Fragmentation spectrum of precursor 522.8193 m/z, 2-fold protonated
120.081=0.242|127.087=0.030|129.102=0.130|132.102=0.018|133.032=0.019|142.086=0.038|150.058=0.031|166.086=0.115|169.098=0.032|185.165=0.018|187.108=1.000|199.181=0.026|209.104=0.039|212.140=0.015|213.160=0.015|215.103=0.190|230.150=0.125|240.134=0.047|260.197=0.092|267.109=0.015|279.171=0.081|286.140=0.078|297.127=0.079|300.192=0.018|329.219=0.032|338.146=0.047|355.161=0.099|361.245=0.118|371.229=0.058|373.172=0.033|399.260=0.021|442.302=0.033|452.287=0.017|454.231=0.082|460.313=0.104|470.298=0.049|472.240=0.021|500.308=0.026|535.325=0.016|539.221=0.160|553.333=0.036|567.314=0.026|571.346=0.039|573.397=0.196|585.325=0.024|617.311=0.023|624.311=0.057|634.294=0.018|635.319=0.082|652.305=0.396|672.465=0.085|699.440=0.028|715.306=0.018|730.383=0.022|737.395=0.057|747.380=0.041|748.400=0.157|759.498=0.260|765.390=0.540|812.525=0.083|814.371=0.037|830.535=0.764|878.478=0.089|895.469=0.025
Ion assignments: 132.102 y1; 185.165 int. VI-CO; 187.108 a2; 212.140 int. TK-H2O; 213.160 int. VI; 215.103 b2; 230.150 int. TK; 260.197 y2; 286.140 b3; 300.192 int. SVI; 329.219 int. VTK; 355.161 b4-H2O; 361.245 y3; 371.229 int. ASVI; 373.172 b4; 399.260 int. SVIV; 442.302 y4-H2O; 454.231 b5-H2O; 460.313 y4; 472.240 b5; 567.314 b6-H2O; 573.397 y5; 585.325 b6; 672.465 y6; 759.498 y7; 812.525 y8-H2O; 830.535 y8
Putative peptide: DVASVIVTKL
Chance of being right: 99%
Elemental formula: C47H85N11O15
Error: +1.3 ppm
Residues the ladder does not order: D1-V2

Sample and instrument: Sample species: Homo sapiens. The peptides were measured without protease digestion. Instrument | Orbitrap Ascend.